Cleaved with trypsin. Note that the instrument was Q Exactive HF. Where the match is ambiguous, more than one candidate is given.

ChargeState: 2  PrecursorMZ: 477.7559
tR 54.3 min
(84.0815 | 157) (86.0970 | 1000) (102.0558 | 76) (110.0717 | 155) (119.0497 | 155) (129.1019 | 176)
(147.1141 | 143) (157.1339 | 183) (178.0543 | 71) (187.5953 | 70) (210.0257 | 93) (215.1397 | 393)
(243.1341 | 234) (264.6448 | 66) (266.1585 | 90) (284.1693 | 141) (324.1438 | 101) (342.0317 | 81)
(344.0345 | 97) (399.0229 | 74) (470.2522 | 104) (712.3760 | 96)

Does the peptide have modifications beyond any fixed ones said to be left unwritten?
Nope.

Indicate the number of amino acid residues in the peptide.
7 residues long.

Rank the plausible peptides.
LELEWHK (very strong)

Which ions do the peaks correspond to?
147.1141 (y1) | 284.1693 (y2) | 470.2522 (y3) | 712.3760 (y5) | 243.1341 (b2) | 129.1019 (y1-H2O) | 215.1397 (a2) | 324.1438 (int. WH) | 84.0815 (immonium K-NH3) | 86.0970 (immonium L/I) | 102.0558 (immonium E) | 110.0717 (immonium H)

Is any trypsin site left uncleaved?
Missed cleavages: none.

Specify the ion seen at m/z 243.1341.
The peak at m/z 243.1341 comes from b2, that is, the first 2 residues (LE), charge 1+.

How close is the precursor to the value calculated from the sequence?
A theoretical m/z of 477.7558 puts the error at +0.2 ppm.

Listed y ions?
y1, y2, y3 and y5.